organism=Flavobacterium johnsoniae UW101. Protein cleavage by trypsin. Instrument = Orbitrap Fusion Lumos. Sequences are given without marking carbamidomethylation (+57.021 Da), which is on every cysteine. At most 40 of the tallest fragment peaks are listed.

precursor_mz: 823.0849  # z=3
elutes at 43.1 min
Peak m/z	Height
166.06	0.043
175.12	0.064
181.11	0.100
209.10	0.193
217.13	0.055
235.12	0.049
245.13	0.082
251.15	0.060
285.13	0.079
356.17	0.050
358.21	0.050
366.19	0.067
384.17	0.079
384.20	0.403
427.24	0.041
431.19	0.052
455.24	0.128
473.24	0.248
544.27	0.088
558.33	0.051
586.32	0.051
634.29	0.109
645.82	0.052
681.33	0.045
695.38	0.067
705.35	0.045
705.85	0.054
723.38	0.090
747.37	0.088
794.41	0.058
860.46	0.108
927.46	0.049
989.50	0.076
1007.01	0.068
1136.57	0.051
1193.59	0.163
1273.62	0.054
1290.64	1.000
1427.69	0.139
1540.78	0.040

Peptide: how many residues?
21 residues long.

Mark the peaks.
y1 +R = 175.12; y5 = 634.29; y6 +L = 747.37; y7 +L = 860.46; y8 +E = 989.50; y9 +F = 1136.57; y10 +G = 1193.59; y11 +P = 1290.64; y11++ = 645.82; y12 +H = 1427.69; y13 +I = 1540.78; y17++ = 1007.01; b3 +VFH = 384.20; b4 +A = 455.24; b8 = 927.46; y12-H2O++ = 705.35; b3-H2O = 366.19; a4 = 427.24; internal HA-CO = 181.11; internal HA = 209.10; internal PF-CO = 217.13; internal HP = 235.12; internal PF = 245.13; internal IH = 251.15; internal FH = 285.13; internal FHA = 356.17; internal PFL = 358.21; internal PGFE = 431.19; internal PFLD = 473.24; internal PGFEL = 544.27; internal PFLDI = 586.32; internal PFLDIH = 723.38; y12-H2O++ iso1 = 705.85

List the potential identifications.
- VFHAPFLDIHPGFELLGSWER - secure, 99%

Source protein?
Oxidoreductase domain protein (Fjoh_1166, A5FKS2), residues 17 to 37.

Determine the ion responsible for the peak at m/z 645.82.
The ion y11++ accounts for m/z 645.82: the last 11 residues (PGFELLGSWER), charge 2+.

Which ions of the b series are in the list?
b3, b4 and b8.

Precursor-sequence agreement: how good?
Error in ppm: -6.3 (calculated m/z 823.0901).